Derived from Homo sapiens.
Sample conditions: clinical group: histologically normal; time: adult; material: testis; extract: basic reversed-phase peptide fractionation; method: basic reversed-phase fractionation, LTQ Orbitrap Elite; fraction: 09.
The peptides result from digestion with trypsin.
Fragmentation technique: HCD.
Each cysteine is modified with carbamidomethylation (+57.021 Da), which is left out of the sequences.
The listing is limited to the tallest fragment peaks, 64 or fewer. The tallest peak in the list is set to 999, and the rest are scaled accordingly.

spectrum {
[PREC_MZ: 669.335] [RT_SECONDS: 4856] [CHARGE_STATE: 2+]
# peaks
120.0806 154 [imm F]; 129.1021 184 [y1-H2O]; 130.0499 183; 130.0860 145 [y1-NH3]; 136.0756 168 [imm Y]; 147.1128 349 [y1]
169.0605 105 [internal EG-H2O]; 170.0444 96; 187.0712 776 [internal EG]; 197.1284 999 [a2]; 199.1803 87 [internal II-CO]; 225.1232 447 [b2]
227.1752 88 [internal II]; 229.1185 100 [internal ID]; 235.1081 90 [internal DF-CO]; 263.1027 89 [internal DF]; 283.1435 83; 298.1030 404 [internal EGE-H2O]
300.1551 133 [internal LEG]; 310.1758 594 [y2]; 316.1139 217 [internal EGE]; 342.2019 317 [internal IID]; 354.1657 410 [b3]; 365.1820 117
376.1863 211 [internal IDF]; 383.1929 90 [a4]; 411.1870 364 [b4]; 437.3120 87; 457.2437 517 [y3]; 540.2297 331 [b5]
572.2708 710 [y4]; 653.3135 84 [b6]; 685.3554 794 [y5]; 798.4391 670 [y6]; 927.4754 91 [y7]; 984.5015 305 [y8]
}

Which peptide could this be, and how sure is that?
(-17.03)-QLEGEIIDFYK (confidence 99%)

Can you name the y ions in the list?
y1, y2, y3, y4, y5, y6, y7 and y8.

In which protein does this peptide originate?
Putative RNA-binding regulatory peptide (SEPTIN14P20, C0HM01), residues 16 to 26 (other genes whose proteins hold it: 1).

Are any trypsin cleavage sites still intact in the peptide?
Missed sites: 0.

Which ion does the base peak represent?
m/z 197.1284 corresponds to a2, i.e. the first 2 residues (QL), charge 1+, minus CO.